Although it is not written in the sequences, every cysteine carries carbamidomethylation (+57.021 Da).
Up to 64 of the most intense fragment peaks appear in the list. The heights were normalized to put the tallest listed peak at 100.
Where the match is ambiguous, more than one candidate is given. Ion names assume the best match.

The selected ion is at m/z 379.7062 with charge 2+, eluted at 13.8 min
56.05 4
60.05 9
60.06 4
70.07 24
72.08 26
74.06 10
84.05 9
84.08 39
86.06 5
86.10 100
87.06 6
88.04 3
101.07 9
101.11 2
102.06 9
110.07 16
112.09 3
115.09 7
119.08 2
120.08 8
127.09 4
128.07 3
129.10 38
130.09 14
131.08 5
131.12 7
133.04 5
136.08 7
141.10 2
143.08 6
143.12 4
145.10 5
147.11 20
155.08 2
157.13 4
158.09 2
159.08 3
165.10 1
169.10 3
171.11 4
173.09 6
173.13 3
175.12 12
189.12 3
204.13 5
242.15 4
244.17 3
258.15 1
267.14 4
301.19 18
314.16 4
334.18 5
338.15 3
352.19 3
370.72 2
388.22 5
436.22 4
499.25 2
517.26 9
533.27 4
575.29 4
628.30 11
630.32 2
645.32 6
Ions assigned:
y1 147.11
y2 204.13
y3 301.19
y4 388.22
y5 517.26
y6 645.32
b2 242.15
y1-H2O 129.10
y1-NH3 130.09
y5-H2O 499.25
y6-NH3 628.30
y6-H2O^2 314.16
imm S 60.05
imm P 70.07
imm E-H2O 84.05
imm K-NH3 84.08
imm L/I 86.10
imm Q 101.07
imm K 101.11
imm E 102.06
First choice: IQESPGK
Assignment confidence: high
Next best: none
Modifications: none
Calculated monoisotopic mass: 757.3970 Da
Precursor mass error: +1.1 ppm
Cleavages seen: 6 of 6
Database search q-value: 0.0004

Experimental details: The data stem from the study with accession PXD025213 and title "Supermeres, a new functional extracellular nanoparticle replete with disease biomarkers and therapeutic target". Derived from Homo sapiens. Proteolysis: trypsin. Instrument: Q Exactive Plus (fragmentation by HCD).